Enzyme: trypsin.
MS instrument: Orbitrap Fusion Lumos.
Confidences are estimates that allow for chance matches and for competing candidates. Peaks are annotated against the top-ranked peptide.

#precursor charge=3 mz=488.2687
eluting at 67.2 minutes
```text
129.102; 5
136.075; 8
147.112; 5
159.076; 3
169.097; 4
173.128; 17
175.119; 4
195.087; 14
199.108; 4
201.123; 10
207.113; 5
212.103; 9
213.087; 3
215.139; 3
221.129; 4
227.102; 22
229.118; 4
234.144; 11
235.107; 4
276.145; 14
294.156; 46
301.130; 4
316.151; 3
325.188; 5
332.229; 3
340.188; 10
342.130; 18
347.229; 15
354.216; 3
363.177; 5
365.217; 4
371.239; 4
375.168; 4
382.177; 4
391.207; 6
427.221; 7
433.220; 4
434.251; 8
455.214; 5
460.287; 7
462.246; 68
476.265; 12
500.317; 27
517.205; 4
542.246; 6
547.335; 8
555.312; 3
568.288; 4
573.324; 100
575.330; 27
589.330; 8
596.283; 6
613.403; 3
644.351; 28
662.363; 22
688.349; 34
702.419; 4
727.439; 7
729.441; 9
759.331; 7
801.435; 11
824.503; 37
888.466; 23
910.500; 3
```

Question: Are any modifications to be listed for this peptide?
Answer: None to report.

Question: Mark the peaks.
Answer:
147.11 y1 +K
234.14 y2 +S
347.23 y3 +I
573.32 y5 +PE
688.35 y6 +D
801.44 y7 +I
888.47 y8 +S
195.09 b2 +HG
294.16 b3 +V
391.21 b4 +P
462.25 b5 +A
575.33 b6 +L
662.36 b7 +S
129.10 y1-18
555.31 y5-18
276.15 b3-18
644.35 b7-18
434.25 a5
547.34 a6
169.10 internal-PA
173.13 internal-LS-28
199.11 internal-PE-28
201.12 internal-LS
213.09 internal-DP
227.10 internal-PE
229.12 internal-ID
316.15 internal-SID
325.19 internal-GVPA
340.19 internal-PEI
342.13 internal-DPE
427.22 internal-PEIS
455.21 internal-IDPE

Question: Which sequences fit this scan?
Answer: HGVPALSIDPEISK [confident]
Probably co-isolated: HYSELELEAITR, 3+, precursor 487.58. Ions: y1 175.12, b2 301.13, y4 460.29, b4 517.21, y5 589.33, y6 702.42, b6 759.33